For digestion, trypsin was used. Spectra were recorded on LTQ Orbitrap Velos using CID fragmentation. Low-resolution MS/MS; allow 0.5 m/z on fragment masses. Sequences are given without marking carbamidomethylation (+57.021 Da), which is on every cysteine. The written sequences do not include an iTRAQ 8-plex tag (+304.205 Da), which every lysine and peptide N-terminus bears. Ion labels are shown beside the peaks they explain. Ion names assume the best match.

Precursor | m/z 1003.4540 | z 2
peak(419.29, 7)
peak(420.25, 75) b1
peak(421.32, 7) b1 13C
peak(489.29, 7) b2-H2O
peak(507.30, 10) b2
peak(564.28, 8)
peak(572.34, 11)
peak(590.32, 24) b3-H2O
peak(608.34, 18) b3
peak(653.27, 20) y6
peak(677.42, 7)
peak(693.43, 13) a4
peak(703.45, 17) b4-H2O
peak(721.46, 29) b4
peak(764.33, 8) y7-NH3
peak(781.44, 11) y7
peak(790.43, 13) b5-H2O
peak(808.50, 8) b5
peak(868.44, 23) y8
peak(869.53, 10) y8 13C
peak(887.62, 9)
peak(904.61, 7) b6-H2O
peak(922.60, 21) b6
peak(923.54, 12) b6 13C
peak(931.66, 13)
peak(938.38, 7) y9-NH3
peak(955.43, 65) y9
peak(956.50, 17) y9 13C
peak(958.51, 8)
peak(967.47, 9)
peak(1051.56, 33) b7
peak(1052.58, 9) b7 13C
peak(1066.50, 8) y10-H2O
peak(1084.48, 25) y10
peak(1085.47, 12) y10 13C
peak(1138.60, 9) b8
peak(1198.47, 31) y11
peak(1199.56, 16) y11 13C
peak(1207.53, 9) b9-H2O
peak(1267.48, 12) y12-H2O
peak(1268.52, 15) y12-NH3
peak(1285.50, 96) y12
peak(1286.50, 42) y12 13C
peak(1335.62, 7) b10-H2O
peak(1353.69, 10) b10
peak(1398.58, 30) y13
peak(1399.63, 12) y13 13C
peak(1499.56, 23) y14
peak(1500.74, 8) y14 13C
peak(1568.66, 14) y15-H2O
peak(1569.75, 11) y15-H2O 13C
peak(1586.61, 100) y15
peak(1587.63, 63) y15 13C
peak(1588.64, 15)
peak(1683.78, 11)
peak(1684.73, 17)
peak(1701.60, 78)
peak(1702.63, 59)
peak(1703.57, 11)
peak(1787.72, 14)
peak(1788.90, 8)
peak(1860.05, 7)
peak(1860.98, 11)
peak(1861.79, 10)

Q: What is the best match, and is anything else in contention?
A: DSTISNESSQSCSSGR [0.99]

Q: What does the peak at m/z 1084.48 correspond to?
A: The identity of the m/z 1084.48 peak is y10: the last 10 residues (ESSQSCSSGR), charge 1+.

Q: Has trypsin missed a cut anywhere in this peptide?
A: No.